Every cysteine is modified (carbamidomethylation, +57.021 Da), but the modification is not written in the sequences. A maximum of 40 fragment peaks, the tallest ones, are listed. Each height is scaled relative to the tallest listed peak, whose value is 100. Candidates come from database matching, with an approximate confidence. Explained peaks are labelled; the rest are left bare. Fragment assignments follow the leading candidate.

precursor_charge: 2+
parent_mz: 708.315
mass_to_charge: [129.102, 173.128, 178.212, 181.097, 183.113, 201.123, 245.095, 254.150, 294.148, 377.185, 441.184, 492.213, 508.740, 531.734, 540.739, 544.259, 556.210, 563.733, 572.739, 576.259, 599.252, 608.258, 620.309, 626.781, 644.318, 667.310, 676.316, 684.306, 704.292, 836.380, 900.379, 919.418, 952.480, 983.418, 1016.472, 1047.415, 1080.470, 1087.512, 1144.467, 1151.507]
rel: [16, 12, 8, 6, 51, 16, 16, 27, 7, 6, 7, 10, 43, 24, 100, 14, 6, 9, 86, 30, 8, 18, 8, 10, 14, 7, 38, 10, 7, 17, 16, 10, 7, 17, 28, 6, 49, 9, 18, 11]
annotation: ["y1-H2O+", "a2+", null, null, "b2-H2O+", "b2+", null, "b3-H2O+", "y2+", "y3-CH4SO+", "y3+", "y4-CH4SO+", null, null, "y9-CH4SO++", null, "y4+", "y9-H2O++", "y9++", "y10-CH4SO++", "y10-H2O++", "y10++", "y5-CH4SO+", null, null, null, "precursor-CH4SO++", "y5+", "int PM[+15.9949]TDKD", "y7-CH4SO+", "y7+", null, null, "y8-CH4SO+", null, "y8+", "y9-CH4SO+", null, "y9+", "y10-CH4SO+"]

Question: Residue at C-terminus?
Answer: K (lysine).

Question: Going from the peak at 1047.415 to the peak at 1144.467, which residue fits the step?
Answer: gap=97.052; residue=proline (P); residue mass=97.053

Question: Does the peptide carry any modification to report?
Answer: Yes. Modification(s): oxidation on M5, oxidation on M10 and oxidation on M11.

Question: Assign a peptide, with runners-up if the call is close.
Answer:
* VTAPM[+15.9949]TDKDM[+15.9949]M[+15.9949]K [secure, 99%]

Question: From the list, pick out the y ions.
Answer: y2, y3, y4, y5, y7, y8, y9 and y10.

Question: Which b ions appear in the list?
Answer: b2.

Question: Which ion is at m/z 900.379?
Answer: That peak, m/z 900.379, is y7+: the last 7 residues (TDKDMMK), charge 1+.